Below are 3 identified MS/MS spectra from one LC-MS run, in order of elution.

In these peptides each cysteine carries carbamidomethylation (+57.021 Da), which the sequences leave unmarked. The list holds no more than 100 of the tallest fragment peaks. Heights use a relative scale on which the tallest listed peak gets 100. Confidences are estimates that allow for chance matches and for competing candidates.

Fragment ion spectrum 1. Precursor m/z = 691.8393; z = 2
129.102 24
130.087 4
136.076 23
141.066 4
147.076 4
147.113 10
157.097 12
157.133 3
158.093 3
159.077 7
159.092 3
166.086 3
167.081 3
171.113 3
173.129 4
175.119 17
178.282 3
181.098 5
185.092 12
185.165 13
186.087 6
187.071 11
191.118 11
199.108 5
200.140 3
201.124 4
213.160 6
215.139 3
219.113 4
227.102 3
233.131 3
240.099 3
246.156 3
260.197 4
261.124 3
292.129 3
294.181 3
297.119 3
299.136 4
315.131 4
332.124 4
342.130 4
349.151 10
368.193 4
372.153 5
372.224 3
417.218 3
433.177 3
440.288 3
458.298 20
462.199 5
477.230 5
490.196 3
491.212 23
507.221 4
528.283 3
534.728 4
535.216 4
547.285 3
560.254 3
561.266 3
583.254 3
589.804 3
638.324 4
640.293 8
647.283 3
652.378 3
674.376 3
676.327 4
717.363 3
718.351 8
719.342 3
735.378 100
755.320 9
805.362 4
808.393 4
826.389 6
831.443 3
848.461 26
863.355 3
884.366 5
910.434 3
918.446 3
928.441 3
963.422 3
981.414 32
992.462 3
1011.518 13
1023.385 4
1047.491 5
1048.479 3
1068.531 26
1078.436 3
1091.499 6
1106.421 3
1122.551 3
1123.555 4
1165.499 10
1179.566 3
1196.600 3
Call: GEQGYIPSNYVR (very high)
Annotated peaks:
y6	735.38
y7	848.46
y9	1068.53
imm. Y	136.08
y1	175.12
y8	1011.52
b2	187.07
int. QGY	349.15
y6-NH3	718.35
a2	159.08
b10-H2O	1091.50
int. PSNY	462.20
b4	372.15
b3	315.13
b5	535.22
y5	638.32
y6++	368.19
int. PSN	299.14
a5	507.22
y6-H2O	717.36
y10-H2O++	589.80
y1-NH3	158.09
int. PSNYV	561.27
b3-H2O	297.12
y10	1196.60
y7-NH3	831.44
y10-NH3	1179.57

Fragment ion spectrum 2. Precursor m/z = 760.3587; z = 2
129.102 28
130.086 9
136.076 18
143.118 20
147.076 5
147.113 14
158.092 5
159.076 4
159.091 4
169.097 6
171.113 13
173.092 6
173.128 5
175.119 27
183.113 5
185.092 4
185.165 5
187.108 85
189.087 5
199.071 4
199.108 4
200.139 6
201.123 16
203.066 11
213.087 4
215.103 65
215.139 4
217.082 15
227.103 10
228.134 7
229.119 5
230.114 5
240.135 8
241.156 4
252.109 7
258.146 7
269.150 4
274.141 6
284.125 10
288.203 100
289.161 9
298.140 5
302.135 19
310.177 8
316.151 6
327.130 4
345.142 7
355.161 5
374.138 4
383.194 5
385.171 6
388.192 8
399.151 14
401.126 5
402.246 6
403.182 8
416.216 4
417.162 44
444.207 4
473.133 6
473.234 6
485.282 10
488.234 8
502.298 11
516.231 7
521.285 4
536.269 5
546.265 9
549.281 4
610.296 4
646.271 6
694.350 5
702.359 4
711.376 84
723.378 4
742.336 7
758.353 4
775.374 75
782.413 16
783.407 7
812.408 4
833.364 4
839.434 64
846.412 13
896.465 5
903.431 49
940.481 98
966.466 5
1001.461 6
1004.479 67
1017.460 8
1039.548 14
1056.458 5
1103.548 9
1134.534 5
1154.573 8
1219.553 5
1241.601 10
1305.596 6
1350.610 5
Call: DVSDVTGAPEM(+15.99)LGGR (very high)
Annotated peaks:
y10-CH4SO	940.48
a2	187.11
y7-CH4SO	711.38
y7	775.37
y10	1004.48
b2	215.10
y9-CH4SO	839.43
y9	903.43
b4	417.16
y1	175.12
b3	302.14
y8-CH4SO	782.41
b4-H2O	399.15
y11-CH4SO	1039.55
y8	846.41
y5-CH4SO	485.28
b3-H2O	284.13
y3	289.16
y11	1103.55
a5	488.23
int. SDVT	403.18
int. VTG-H2O	240.14
y7++	388.19
y12-CH4SO	1154.57
b5	516.23
int. VTG	258.15
int. LGG	228.13
y4	402.25
a3	274.14
y13	1305.60
int. DVT	316.15
int. GAPE	355.16
int. TGA	230.11
int. APE	298.14
y1-NH3	158.09
int. PEM(+15.99)	374.14
y5	549.28
y7-NH3	758.35

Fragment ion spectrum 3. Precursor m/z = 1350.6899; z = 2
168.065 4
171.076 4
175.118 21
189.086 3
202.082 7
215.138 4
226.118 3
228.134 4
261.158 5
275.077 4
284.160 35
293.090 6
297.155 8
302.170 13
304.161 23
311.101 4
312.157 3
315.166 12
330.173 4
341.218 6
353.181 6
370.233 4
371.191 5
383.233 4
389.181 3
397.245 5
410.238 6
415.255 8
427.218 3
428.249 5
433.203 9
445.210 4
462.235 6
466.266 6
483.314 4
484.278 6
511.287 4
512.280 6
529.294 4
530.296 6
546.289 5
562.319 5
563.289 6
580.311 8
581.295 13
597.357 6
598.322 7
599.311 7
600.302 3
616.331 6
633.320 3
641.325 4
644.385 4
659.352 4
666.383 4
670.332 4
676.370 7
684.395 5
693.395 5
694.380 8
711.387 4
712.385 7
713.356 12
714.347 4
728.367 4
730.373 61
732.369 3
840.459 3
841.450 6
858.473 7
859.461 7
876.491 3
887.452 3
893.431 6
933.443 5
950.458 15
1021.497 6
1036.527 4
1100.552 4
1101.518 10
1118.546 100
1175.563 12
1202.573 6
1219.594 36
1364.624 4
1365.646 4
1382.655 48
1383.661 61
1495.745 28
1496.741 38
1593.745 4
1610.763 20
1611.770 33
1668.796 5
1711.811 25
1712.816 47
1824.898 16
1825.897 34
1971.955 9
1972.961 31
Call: STLLNSLFLTDIYTPAAYPSVEER (very high)
Annotated peaks:
y10	1118.55
y12 M+1	1383.66
y12	1382.66
y15 M+1	1712.82
y13 M+1	1496.74
y11	1219.59
b3-H2O	284.16
y16 M+1	1825.90
y14 M+1	1611.77
y13	1495.75
y15	1711.81
y2	304.16
y1	175.12
y14	1610.76
y16	1824.90
y8	950.46
b3	302.17
int. LNS	315.17
y10-NH3	1101.52
y17	1971.96
y3	433.20
b4	415.26
int. LNS-H2O	297.16
b8-NH3	859.46
b6-NH3	599.31
int. NS	202.08
b8-H2O	858.47
b7-NH3	712.39
b6-H2O	598.32
b6	616.33
int. NSLF	462.24
y9	1021.50
int. LLN	341.22
y11-NH3	1202.57
int. LLNS	428.25
b4-H2O	397.25
y8-NH3	933.44
int. LF	261.16
int. LN	228.13
int. TL	215.14
b5	529.29
b5-H2O	511.29
y12-NH3	1365.65
b2-H2O	171.08
y14-NH3	1593.75
b8	876.49
b2	189.09

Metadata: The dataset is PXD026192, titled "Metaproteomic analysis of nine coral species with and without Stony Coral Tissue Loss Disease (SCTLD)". The sample: organism: Meandrina meandrites; material: coral nubbin (tissue with skeleton). Proteins were subjected to digestion with trypsin. What were the spectra measured on? Orbitrap Fusion Lumos.